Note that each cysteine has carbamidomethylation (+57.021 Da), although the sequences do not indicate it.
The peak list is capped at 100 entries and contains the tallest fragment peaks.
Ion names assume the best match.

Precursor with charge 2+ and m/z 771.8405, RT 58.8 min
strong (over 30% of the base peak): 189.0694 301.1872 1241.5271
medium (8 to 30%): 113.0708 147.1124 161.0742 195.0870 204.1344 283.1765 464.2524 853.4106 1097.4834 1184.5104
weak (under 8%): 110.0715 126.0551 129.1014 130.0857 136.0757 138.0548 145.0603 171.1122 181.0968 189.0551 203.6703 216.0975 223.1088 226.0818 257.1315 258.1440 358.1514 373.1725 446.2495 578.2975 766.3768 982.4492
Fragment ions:
ion	m/z
y1 +K	147.11
y2 +G	204.13
y3 +P	301.19
y4 +Y	464.25
y5 +N	578.30
y7 +ST	766.38
y8 +S	853.41
y9 +E	982.45
y10 +D	1097.48
y11 +S	1184.51
y12 +G	1241.53
b2 +GM	189.07
y1-H2O	129.10
y1-NH3	130.09
y3-H2O	283.18
a2	161.07
GS internal	145.06
IG internal	171.11
TN internal	216.10
IGS internal	258.14
IGSD internal	373.17
Y immonium	136.08
Proposed sequence: GMIGSDESSTNYPGK (99%)
Monoisotopic mass: 1541.6668 Da
Error: -0.2 ppm
Explained intensity: 85%
Cleavages seen: 12 of 14
Measured neutral mass: 1541.666 Da

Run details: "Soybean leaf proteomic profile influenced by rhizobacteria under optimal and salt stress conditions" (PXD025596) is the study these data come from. The sample was sourced from Glycine max. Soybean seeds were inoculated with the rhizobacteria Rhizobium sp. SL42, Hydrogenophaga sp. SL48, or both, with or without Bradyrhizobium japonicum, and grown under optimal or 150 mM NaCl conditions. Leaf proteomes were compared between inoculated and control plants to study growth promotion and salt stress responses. Conditions of this sample: material: leaf; setting: growth chamber, vermiculite; time: 28 days after planting. Protease: trypsin. Acquisition was done on Q Exactive HF.